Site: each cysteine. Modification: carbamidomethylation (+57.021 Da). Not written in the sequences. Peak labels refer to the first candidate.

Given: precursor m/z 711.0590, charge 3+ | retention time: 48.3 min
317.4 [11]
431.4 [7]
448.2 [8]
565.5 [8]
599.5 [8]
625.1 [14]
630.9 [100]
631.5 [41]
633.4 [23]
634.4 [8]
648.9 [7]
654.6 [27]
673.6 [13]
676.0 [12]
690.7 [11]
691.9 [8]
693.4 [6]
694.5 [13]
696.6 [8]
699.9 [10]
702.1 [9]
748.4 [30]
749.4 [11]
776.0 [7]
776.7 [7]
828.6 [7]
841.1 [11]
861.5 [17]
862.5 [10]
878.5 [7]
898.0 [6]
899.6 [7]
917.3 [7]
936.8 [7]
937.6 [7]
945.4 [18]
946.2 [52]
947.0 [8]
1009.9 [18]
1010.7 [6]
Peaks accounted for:
- 317.4: y5^2+
- 448.2: y3
- 630.9: y15^3+
- 633.4: y5
- 634.4: y5 M+1
- 654.6: y16^3+
- 673.6: y17^3+
- 748.4: y6
- 749.4: y6 M+1
- 776.0: y12^2+
- 861.5: y7
- 862.5: y7 M+1
- 945.4: y15^2+
- 1009.9: y17^2+
Rank 1: LGAPIEQREYLIDGKLCR (prob. 0.90)
Modified residues: only the fixed ones
Chemical formula: C93H155N27O28S
Bond coverage: 8 of 17
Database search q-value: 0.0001
Measured neutral mass: 2130.155 Da
Residues the ladder does not order: P4-E6, Q7-L11, G14-K15, L16-R18

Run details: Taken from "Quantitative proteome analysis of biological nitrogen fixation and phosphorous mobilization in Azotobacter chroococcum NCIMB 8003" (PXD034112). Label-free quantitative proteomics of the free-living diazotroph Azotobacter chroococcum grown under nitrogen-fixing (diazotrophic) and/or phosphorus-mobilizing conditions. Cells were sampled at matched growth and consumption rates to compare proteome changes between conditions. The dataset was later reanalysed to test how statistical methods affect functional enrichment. Sample conditions: organism: Azotobacter chroococcum; strain: NCIMB 8003; material: cells. Proteins were subjected to digestion with trypsin. MS/MS on Orbitrap Fusion, fragmentation by CID. Fragment tolerance: 0.5 m/z.